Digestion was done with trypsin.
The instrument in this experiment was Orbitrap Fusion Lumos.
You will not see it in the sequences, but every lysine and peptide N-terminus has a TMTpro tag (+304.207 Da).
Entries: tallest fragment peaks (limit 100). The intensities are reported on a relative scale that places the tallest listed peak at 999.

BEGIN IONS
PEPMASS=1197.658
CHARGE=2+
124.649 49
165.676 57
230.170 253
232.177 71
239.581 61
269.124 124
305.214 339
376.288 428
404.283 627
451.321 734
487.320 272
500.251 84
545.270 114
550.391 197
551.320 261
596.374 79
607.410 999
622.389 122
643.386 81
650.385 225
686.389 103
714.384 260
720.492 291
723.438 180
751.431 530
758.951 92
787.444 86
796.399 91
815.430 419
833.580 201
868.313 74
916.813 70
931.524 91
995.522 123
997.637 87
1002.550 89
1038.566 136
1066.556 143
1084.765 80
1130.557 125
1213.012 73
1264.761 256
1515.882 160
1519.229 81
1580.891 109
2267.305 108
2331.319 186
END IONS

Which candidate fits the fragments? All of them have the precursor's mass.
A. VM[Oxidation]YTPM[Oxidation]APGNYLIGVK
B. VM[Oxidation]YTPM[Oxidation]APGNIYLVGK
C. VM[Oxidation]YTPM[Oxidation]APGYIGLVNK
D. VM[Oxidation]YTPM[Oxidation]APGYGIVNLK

Answer: A

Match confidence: confident
Fragment annotation: y1 451.321, y2 550.391, y3 607.410, y4 720.492, y5 833.580, y9 1264.761, b1 404.283, b2 551.320, b3 714.384, b4 815.430, b7 1130.557, y12-CH4SO 1515.882, b2-CH4SO 487.320, b3-CH4SO 650.385, b4-CH4SO 751.431, b6-CH4SO 995.522, b7-CH4SO 1066.556, a1 376.288, a3 686.389, internal PGN 269.124, internal PGNYL 545.270, whole tag 305.214